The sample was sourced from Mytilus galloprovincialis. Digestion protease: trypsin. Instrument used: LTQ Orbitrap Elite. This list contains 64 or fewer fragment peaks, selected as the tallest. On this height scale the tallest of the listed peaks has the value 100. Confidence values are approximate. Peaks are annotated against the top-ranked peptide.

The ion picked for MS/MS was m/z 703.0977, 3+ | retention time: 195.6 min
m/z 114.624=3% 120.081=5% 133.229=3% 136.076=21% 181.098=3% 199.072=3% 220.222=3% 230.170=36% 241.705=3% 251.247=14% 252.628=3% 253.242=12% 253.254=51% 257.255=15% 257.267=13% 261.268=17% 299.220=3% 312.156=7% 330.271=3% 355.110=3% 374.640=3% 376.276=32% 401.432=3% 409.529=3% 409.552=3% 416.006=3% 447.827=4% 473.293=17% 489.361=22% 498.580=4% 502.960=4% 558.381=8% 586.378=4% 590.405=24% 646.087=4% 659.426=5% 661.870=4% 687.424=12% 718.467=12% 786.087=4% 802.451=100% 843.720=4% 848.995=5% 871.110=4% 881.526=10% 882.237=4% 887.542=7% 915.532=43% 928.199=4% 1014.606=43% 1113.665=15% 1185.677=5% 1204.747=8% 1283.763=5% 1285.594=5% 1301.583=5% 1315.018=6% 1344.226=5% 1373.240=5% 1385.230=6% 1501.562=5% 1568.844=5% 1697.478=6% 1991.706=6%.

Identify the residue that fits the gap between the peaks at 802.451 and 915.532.
A residue mass of 113.084, that of leucine or isoleucine (L/I), matches the observed gap of 113.081.

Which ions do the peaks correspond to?
376.276	y1
489.361	y2
590.405	y3
718.467	y4
881.526	y5
687.424	b4
802.451	b5
915.532	b6
1014.606	b7
1113.665	b8
199.072	b2-H2O
312.156	b3-H2O
659.426	a4
887.542	a6
473.293	int K(tmt)D
558.381	int SLK(tmt)
586.378	int LK(tmt)D
136.076	imm Y
230.170	whole tag

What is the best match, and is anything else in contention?
(ac)-SSLK(tmt)DIVVLYQTLK(tmt)
Confidence: very high

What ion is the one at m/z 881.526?
The peak at m/z 881.526 is the ion y5, which here means the last 5 residues (YQTLK), charge 1+.

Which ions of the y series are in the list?
y1, y2, y3, y4 and y5.

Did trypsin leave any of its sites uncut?
1, on the C-terminal side of K4.

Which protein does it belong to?
26S proteasome non-ATPase regulatory subunit 8 (MGAL_10B056251, A0A8B6CYZ6), residues 2 to 15.